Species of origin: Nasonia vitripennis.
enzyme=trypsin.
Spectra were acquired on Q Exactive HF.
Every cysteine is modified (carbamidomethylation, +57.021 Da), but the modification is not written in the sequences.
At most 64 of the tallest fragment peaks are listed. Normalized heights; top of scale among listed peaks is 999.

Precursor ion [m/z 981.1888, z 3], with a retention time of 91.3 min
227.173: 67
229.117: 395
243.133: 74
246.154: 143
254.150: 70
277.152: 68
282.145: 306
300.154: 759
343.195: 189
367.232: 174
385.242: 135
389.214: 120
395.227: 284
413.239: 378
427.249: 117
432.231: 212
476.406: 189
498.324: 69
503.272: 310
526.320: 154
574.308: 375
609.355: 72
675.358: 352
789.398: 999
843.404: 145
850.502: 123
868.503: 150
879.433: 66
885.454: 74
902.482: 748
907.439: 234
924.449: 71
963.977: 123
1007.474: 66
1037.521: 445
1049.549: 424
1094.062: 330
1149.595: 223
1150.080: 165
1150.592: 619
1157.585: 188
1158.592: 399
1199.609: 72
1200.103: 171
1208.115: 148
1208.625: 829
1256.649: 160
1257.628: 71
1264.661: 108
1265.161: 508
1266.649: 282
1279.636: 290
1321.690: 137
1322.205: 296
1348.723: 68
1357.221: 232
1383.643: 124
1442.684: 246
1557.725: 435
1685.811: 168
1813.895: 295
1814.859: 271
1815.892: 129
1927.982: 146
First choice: EVALLTQIFLGAKDYETFLNTAAWAR (near certain, 99%)
PTMs: none; Formula: C137H209N33O39; Mass error: +2.0 ppm; Matched intensity: 80%; Cleavages seen: 21 of 25; Precursor neutral mass: 2940.545 Da
Fragment annotation: 246.154 is y2 +AR, 432.231 is y3 +W, 503.272 is y4 +A, 574.308 is y5 +A, 675.358 is y6 +T, 789.398 is y7 +N, 902.482 is y8 +L, 1049.549 is y9 +F, 1150.592 is y10 +T, 1279.636 is y11 +E, 1442.684 is y12 +Y, 1557.725 is y13 +D, 1685.811 is y14 +K, 843.404 is y14(2+), 1813.895 is y16 +GA, 907.439 is y16(2+), 963.977 is y17(2+) +L, 1037.521 is y18(2+) +F, 1094.062 is y19(2+) +I, 1208.625 is y21(2+) +TQ, 1265.161 is y22(2+) +L, 1321.690 is y23(2+) +L, 1357.221 is y24(2+) +A, 229.117 is b2 +EV, 300.154 is b3 +A, 413.239 is b4 +L, 526.320 is b5 +L, 868.503 is b8 +TQI, 1348.723 is b24(2+), 885.454 is y8-17, 1149.595 is y20-17(2+), 1199.609 is y21-18(2+), 1200.103 is y21-17(2+), 1256.649 is y22-17(2+), 282.145 is b3-18, 395.227 is b4-18, 609.355 is b6-18, 850.502 is b8-18, 385.242 is a4, 498.324 is a5, 227.173 is int(LL), 343.195 is int(LTQ), 389.214 is int(QIF)